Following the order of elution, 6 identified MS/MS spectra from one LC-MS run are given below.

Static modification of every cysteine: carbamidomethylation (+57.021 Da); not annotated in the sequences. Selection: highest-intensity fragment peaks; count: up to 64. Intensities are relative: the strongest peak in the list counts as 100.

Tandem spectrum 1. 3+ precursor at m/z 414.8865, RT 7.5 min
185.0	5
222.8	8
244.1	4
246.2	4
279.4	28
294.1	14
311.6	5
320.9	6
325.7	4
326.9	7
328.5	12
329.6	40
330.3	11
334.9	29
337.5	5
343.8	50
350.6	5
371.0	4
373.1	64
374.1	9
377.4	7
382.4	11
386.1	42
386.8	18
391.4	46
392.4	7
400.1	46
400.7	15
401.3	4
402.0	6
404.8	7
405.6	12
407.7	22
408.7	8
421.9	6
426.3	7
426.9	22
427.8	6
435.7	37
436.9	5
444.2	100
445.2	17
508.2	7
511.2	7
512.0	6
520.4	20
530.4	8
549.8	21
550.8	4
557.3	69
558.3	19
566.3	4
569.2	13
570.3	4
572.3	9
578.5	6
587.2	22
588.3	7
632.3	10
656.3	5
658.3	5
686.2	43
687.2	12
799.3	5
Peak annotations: y4^2 (222.8), y5^2 (279.4), b6^2 (294.1), y6^2 (328.5), b7^2 (343.8), y3 (373.1), y3+i (374.1), y7^2 or y11^3 (386.1), b8-18^2 (391.4), b8^2 (400.1), b9^2 (435.7), y4 (444.2), y4+i (445.2), y10^2 (549.8), y5 (557.3), y5+i (558.3), b6-18 or y11-18^2 (569.2), y11^2 (578.5), b6 (587.2), b6+i (588.3), y6 (656.3), b7 (686.2), b7+i (687.2), b8 (799.3)
Sequences that fit:
1. SGNRGDVLAPEK	secure

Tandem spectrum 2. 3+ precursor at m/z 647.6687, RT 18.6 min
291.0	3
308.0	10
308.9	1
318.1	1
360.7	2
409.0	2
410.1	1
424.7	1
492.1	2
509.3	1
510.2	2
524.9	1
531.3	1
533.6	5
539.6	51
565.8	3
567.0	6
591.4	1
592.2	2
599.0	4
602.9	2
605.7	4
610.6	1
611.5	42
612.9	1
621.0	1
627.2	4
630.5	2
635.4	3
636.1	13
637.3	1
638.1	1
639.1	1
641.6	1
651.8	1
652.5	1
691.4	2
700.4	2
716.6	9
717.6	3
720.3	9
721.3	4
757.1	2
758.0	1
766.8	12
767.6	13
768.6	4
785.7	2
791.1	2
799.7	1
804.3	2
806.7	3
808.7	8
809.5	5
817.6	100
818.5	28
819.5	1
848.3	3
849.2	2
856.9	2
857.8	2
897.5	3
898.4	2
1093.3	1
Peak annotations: b2 (308.0), y15-18^3 or y15-17^3 (539.6), y10^2 (567.0), b11^2 (611.5), y13^2 or b13^2 (716.6), y6 (720.3), y6+i (721.3), y14^2 (766.8), y15^2 (817.6), y7 (848.3), y7+i (849.2), y16^2 (897.5)
Sequences that fit:
1. FCTTEGIANVKPLSTFR	secure

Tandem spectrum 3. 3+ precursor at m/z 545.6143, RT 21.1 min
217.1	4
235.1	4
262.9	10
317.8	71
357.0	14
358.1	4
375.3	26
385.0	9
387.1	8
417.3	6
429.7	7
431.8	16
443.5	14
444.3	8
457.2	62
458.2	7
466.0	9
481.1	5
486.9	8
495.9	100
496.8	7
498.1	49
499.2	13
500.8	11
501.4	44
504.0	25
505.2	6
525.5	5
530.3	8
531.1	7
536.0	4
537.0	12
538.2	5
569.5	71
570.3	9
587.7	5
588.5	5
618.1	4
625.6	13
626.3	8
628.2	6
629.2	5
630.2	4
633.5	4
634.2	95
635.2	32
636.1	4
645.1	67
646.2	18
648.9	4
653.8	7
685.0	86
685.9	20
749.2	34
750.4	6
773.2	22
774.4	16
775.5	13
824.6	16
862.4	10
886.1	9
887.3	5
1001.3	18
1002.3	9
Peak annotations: y5^2 (317.8), a4 (357.0), y6^2 (375.3), b4 (385.0), b7^2 (387.1), y7^2 (431.8), b8^2 (443.5), y3 (466.0), b5-17 (481.1), y8^2 (495.9), b5 (498.1), b5+i (499.2), b9^2 (501.4), y4 (537.0), y4+i (538.2), y9^2 (569.5), y10^2 (625.6), b6-17 (628.2), y5 (634.2), y5+i (635.2), b6 (645.1), b6+i (646.2), y6 (749.2), y6+i (750.4), b7 (773.2), y7 (862.4), b9 (1001.3), b9+i (1002.3)
Sequences that fit:
1. AGQQLFQIDPAQYR	secure

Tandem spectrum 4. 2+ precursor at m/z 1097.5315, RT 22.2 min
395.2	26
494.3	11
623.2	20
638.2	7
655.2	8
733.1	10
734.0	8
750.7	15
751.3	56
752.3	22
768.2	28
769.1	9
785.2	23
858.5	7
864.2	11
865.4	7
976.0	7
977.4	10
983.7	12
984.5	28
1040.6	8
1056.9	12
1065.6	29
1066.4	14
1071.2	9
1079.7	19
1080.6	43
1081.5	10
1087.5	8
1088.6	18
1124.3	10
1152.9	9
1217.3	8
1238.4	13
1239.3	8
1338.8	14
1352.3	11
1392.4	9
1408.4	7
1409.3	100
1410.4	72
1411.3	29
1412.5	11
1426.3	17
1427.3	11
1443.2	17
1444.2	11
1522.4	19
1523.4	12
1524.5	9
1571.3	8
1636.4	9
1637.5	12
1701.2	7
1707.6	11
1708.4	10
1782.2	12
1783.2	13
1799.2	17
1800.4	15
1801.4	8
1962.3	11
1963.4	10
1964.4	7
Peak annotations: y3 (395.2), y4 (494.3), y5 (623.2), b7-17 (655.2), y6-18 (733.1), y6 (751.3), y6+i (752.3), b8-17 (768.2), b8-17+i (769.1), b8 (785.2), y7 (864.2), y7+i (865.4), y8 (977.4), y19^2 (1040.6), parent-18^2 (1088.6), y9 (1124.3), b12 (1217.3), y10 (1238.4), y10+i (1239.3), y11 (1352.3), y12 (1409.3), y12+i (1410.4), y13 (1522.4), y13+i (1523.4), y14 (1636.4), y15 (1707.6), y15+i (1708.4)
Sequences that fit:
1. NLGSDANIGNNM(+15.99)LIQEVYGR	secure

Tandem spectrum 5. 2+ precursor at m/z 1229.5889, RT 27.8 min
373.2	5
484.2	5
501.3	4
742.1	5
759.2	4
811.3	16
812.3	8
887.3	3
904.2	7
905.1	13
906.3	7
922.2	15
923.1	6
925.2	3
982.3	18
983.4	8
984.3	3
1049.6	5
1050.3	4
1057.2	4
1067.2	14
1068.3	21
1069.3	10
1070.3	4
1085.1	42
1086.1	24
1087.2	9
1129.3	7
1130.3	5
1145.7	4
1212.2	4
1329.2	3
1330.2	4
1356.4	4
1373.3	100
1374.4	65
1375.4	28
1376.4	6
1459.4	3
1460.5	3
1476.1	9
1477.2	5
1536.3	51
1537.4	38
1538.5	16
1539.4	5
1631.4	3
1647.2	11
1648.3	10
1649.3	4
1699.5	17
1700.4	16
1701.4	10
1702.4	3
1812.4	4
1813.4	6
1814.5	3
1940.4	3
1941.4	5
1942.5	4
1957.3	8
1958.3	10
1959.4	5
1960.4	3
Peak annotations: b7-17 (742.1), b7 (759.2), y7 (811.3), y7+i (812.3), b8-18 (904.2), b8-17 (905.1), b8-17+i (906.3), b8 (922.2), b8+i (923.1), y8 (925.2), y9 (982.3), y9+i (983.4), a9 (1057.2), b9-18 (1067.2), b9-17 (1068.3), b9-17+i (1069.3), b9 (1085.1), b9+i (1086.1), y10 (1129.3), y10+i (1130.3), b11 (1329.2), y12-17 (1356.4), y12 (1373.3), y12+i (1374.4), b12-17 (1459.4), b12-17+i (1460.5), y13 (1536.3), y13+i (1537.4), y14 (1699.5), y14+i (1700.4)
Sequences that fit:
1. APSFNELYYPFFGNPNVQPEK	secure

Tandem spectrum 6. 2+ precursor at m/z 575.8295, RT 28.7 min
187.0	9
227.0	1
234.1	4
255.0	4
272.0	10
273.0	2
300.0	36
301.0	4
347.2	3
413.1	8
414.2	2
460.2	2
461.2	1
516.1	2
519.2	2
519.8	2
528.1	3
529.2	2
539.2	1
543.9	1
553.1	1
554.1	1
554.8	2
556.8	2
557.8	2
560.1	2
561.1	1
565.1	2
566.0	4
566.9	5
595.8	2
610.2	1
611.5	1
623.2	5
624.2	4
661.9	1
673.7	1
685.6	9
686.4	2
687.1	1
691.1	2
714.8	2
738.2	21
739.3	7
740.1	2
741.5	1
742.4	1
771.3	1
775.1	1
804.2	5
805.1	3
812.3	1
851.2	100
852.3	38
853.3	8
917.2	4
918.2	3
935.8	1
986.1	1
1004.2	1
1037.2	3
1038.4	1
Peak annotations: y2 (234.1), a2 (272.0), b2 (300.0), y3 (347.2), b3 (413.1), b3+i (414.2), y4 (460.2), y8^2 (519.2), b4 (528.1), y5 (623.2), b5 (691.1), y6 (738.2), y6+i (739.3), b6 (804.2), y7 (851.2), y7+i (852.3), b7 (917.2)
Sequences that fit:
1. LWLDYILSK	secure

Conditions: Cell pellets lysed in LDS buffer with bead-beating, short SDS-PAGE migration, in-gel trypsin digestion, nanoLC C18 gradient, LTQ-Orbitrap XL MS/MS. Digestion protease: trypsin. Fragment tolerance: 0.5 m/z.